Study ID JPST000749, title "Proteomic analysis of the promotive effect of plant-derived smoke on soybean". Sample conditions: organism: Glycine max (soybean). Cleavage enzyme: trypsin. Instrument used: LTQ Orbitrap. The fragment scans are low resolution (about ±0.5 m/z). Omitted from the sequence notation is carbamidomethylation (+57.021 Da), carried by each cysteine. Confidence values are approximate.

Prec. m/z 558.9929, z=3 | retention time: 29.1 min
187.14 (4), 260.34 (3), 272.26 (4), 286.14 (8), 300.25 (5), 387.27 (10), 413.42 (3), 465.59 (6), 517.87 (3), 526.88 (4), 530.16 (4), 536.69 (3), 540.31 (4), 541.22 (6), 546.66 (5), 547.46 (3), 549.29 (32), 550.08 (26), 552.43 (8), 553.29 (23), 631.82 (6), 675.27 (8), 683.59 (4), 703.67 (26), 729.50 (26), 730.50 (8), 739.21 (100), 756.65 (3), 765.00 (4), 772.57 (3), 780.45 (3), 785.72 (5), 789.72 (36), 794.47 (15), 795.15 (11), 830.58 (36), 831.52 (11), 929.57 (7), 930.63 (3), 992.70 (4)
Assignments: 739.21 -> y14²⁺, 789.72 -> y15²⁺, 703.67 -> y13²⁺, 553.29 -> p-H2O³⁺, 765.00 -> b15²⁺, 260.34 -> y2, 780.45 -> b8
Assignment: PTAGSLRPIVHGQTLK
ID confidence: high, 99%
Calculated mass: 1673.9577 Da
Mass error: -0.5 ppm
Share of listed intensity explained: 40%
Backbone bonds with an ion: 6 of 15
Precursor neutral mass: 1673.957 Da
Order taken from the database: G4-P8, I9-T14